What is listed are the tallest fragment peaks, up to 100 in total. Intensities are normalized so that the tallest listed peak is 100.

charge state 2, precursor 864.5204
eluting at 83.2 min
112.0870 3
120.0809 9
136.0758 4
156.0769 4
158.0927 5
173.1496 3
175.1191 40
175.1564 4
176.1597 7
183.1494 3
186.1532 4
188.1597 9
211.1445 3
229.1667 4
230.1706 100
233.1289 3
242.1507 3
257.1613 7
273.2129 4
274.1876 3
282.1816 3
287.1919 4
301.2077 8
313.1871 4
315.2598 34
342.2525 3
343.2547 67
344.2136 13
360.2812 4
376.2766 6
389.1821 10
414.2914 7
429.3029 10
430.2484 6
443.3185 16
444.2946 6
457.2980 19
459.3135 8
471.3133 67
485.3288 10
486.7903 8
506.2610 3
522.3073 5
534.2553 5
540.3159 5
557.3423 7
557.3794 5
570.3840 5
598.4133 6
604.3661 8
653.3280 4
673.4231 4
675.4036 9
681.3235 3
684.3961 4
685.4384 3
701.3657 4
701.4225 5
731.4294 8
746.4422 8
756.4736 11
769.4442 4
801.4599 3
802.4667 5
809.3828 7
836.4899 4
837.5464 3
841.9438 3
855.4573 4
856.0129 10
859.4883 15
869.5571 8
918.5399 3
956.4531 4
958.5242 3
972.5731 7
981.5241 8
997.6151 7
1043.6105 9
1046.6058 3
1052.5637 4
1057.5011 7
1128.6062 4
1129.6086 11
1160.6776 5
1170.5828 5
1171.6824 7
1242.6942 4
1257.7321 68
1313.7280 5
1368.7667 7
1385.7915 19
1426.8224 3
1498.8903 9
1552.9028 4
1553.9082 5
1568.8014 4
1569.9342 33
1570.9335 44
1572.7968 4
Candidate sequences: {"(+229.16)-LQPYQLAQLGLVR": "high"}
PTMs: a TMT 6/10/11-plex tag on the N-terminus | Calculated mass: 1727.0297 Da | Mass error: -2.0 ppm | Intensity explained: 55% | Bond coverage: 11 of 12 | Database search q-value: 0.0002 | Order not shown by the fragments: G10-L11
Annotated peaks: tag ion at 230.1706, y11 at 1257.7321, b2 at 471.3133, b1 at 343.2547, y1 at 175.1191, a1 at 315.2598, y12 at 1385.7915, a2 at 443.3185, b5 at 859.4883, y7 at 756.4736, precursor-NH3++ at 856.0129, QPY internal at 389.1821, b7 at 1043.6105, y8 at 869.5571, b4 at 731.4294, b6 at 972.5731, y9 at 997.6151, y12-NH3 at 1368.7667, y2-NH3 at 257.1613, y4 at 444.2946, y10 at 1160.6776, y5 at 557.3794, y1-NH3 at 158.0927, QLA internal at 313.1871, PYQLAQ internal at 701.3657, Imm-Y at 136.0758, y2 at 274.1876, QL internal at 242.1507, Imm-R-NH3 at 112.0870, y6 at 685.4384
Likely co-fragmented peptide: (+229.16)-GSC(+57.02)FQFTLPLATR (2+), giving b3 at 534.2553, y5 at 557.3423, b4 at 681.3235, b5 at 809.3828, y8 at 918.5399, b6 at 956.4531, y9 at 1046.6058, b7 at 1057.5011, b8 at 1170.5828

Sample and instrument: Biological source: Synechococcus elongatus PCC 7942 = FACHB-805. Conditions of this sample: strain: PCC 7942; time: dusk; extract: insoluble pellet fraction. The digesting enzyme was trypsin. The spectra come from Orbitrap Fusion Lumos, and fragmentation was by HCD.